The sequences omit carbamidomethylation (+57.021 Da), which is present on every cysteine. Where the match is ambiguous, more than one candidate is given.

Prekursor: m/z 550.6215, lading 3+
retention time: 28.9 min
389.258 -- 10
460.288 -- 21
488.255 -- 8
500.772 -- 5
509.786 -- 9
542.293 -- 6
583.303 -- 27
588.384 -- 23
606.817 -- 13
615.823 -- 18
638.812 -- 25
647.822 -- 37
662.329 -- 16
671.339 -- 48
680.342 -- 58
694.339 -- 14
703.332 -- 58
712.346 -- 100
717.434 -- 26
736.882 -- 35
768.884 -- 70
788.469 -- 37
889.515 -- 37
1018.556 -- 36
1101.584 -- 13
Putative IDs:
1. ILEEM[Oxidation]ETAEKALTR (near certain)
Modified residues: oxidation on M5
Chemical formula: C69H120N18O26S
Error: +5.1 ppm
Bonds covered: 11 of 13
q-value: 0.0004
Observed mass: 1648.843 Da
Peaks accounted for: 712.346 y12^2+; 768.884 y13^2+; 703.332 y12-H2O^2+; 680.342 y12-CH4SO^2+; 647.822 y11^2+; 788.469 y7; 889.515 y8; 1018.556 y9; 583.303 y10^2+; 717.434 y6; 638.812 y11-H2O^2+; 588.384 y5; 460.288 y4; 615.823 y11-CH4SO^2+; 389.258 y3; 509.786 y9^2+; 500.772 y9-H2O^2+

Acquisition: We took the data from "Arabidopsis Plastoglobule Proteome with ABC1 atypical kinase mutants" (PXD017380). The material is from Arabidopsis thaliana. The sample: strain: Col-0; time: 2.5 weeks growth; medium: soil, 16 hour photoperiod. The digestion used trypsin. The mass spectrometer used for acquisition was Q Exactive.